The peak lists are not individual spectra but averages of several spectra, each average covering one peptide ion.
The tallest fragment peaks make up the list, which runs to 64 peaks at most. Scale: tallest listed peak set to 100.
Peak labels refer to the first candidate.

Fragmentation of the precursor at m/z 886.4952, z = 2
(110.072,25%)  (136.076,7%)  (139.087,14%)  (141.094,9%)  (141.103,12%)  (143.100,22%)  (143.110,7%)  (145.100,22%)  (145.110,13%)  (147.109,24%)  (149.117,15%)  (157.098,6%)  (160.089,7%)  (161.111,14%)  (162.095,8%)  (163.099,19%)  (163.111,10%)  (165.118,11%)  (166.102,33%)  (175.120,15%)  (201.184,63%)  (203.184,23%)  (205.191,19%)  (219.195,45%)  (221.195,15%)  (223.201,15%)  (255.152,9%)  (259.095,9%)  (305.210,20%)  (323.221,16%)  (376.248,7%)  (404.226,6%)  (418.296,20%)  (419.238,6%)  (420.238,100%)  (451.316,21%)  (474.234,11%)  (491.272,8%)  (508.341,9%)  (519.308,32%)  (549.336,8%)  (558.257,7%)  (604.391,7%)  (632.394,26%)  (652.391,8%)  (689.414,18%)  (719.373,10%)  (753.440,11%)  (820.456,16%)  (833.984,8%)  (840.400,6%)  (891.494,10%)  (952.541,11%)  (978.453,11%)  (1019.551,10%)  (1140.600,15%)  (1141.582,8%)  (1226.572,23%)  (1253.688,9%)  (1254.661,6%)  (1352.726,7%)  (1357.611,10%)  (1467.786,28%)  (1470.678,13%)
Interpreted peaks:
mz,ion
451.316,y1 +K[iTRAQ8plex]
508.341,y2 +G
652.391,y4 +GS
753.440,y5 +T
952.541,y7 +AQ
1140.600,y9 +GM
1253.688,y10 +L
420.238,b1 +[iTRAQ8plex]-D
519.308,b2 +V
632.394,b3 +L
689.414,b4 +G
820.456,b5 +M
891.494,b6 +A
1019.551,b7 +Q
604.391,a3
305.210,whole tag
Call: [iTRAQ8plex]-DVLGMAQTGSGK[iTRAQ8plex]
Match probability: 99%
Alternative assignments: none
Modifications: an iTRAQ 8-plex tag on the N-terminus and an iTRAQ 8-plex tag on K12; Bond coverage: 10 of 11; From protein: ATP-dependent RNA helicase DeaD (deaD, P0A9P6); Location: 45-56; Organism: Escherichia coli; Order not shown by the fragments: G9-S10

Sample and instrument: The specimen is from Escherichia coli. Fragmentation | HCD.